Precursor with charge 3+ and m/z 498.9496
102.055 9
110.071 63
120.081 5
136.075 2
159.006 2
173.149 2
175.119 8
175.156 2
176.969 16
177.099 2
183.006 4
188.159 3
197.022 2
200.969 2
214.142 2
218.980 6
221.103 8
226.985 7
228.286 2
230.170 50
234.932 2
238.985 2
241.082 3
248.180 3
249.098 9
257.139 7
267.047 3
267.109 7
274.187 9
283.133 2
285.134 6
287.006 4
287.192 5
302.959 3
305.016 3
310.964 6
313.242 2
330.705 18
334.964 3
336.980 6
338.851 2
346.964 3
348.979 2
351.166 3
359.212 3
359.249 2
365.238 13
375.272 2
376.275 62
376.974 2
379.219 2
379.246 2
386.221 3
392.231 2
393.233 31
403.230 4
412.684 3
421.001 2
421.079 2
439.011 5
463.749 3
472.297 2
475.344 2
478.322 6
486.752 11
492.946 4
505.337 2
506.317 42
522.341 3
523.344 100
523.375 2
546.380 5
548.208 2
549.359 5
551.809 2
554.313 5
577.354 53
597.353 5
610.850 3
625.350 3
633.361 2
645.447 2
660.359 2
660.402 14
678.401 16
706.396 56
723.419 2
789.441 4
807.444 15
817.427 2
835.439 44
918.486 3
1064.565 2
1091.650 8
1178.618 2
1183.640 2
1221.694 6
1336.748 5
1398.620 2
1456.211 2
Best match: [TMT6plex]-YLAEEHFK[TMT6plex] (confidence 99%)
Formula: C65[13C]8H109N13[15N]2O18
Mass error: -1.0 ppm
Share of listed intensity explained: 74%
Bond coverage: 7 of 7
Measured neutral mass: 1493.827 Da
Marked peaks: 102.055 -> immonium E, 110.071 -> immonium H, 120.081 -> immonium F, 136.075 -> immonium Y, 230.170 -> tag ion, 249.098 -> internal-EH-H2O, 257.139 -> internal-HF-CO, 267.109 -> internal-EH, 285.134 -> internal-HF, 330.705 -> y3²⁺, 359.249 -> y1-NH3, 365.238 -> a1, 376.275 -> y1, 386.221 -> y4-H2O²⁺, 393.233 -> b1, 478.322 -> a2, 486.752 -> b6²⁺, 492.946 -> parent-H2O³⁺, 505.337 -> y2-H2O, 506.317 -> b2, 523.344 -> y2, 549.359 -> a3, 551.809 -> y7²⁺, 577.354 -> b3, 660.402 -> y3, 678.401 -> a4, 706.396 -> b4, 789.441 -> y4, 807.444 -> a5, 817.427 -> b5-H2O, 835.439 -> b5, 918.486 -> y5

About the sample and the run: The protein sample was treated with trypsin for digestion. Measured on Orbitrap Fusion Lumos.